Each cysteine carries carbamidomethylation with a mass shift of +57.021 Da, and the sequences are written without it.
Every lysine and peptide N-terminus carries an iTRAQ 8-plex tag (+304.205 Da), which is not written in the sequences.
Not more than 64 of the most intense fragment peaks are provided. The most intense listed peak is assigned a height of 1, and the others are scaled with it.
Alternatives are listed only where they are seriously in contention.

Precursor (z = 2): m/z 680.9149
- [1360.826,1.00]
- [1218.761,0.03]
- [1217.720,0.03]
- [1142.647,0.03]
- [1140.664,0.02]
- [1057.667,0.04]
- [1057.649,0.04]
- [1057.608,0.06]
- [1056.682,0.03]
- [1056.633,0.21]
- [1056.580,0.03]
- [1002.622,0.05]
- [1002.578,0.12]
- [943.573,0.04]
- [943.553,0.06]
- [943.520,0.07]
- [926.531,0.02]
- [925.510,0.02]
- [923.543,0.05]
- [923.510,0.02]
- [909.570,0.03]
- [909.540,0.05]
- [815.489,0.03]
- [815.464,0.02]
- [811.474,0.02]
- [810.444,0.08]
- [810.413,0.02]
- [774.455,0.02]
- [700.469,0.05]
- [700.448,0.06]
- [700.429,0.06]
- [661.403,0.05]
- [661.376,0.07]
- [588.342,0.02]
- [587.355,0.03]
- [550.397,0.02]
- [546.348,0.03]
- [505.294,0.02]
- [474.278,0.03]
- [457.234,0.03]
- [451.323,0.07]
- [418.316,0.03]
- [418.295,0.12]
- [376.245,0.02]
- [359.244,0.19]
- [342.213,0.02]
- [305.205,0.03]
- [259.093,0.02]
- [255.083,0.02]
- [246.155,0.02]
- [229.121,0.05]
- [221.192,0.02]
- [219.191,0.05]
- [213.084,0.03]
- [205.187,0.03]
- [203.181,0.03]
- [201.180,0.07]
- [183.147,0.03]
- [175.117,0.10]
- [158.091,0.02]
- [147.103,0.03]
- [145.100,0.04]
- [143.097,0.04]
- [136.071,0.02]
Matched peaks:
* 175.117 = y1 +R
* 246.155 = y2 +A
* 359.244 = y3 +I
* 587.355 = y5 +LD
* 700.429 = y6 +L
* 815.464 = y7 +D
* 943.520 = y8 +Q
* 418.295 = b1 +L
* 546.348 = b2 +Q
* 661.376 = b3 +D
* 774.455 = b4 +L
* 1002.578 = b6 +LD
* 158.091 = y1-17
* 342.213 = y3-17
* 457.234 = y4-17
* 229.121 = y4-17^2
* 925.510 = y8-18
Matches:
1. LQDLLDIAR | secure
Molecular formula: C53[13C]7H105N16[15N]O18
Intensity explained: 26%
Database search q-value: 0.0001
Precursor neutral mass: 1359.815 Da
Order not fixed by the main ion series: L5-D6

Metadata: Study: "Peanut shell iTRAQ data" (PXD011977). The analysed material came from Arachis hypogaea. Sample details: run type: fraction series; material: shell; extract: high-pH reversed-phase peptide fraction; itraq channels: mixed treatment conditions. The protein sample was treated with trypsin for digestion. These spectra were measured on TripleTOF 5600.